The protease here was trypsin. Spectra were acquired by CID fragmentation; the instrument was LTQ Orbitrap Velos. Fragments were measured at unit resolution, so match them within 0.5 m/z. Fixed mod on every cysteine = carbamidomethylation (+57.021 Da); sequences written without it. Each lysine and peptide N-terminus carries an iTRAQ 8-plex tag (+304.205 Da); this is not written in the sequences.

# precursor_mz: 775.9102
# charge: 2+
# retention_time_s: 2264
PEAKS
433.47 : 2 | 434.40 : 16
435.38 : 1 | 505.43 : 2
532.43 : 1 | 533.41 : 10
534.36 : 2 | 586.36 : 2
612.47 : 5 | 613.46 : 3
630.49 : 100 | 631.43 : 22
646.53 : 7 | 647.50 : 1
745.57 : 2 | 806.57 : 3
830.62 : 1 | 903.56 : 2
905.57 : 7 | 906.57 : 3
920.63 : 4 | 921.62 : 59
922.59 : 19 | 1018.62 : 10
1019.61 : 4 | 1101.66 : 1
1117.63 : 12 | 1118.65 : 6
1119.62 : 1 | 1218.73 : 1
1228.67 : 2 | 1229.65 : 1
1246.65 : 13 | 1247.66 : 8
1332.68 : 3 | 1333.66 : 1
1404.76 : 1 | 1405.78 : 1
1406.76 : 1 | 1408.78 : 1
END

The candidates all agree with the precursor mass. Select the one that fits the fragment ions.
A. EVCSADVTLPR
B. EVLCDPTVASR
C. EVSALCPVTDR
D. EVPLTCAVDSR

EVLCDPTVASR, labeled B. Looking at matched b and y ions, we get 4 for A, 12 for B, 4 for C and 6 for D.

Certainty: 99%
Marked peaks: 630.49 (y6), 921.62 (b5), 631.43 (y6 iso1), 922.59 (b5 iso1), 434.40 (b1), 1117.63 (y10), 533.41 (b2 or y5), 1018.62 (y9 or b6), 905.57 (y8), 646.53 (b3), 1118.65 (y10 iso1), 612.47 (y6-18), 806.57 (b4), 906.57 (y8 iso1), 745.57 (y7), 505.43 (a2), 903.56 (b5-18), 647.50 (b3 iso1), 1218.73 (b8), 435.38 (b1 iso1), 1101.66 (b7-18)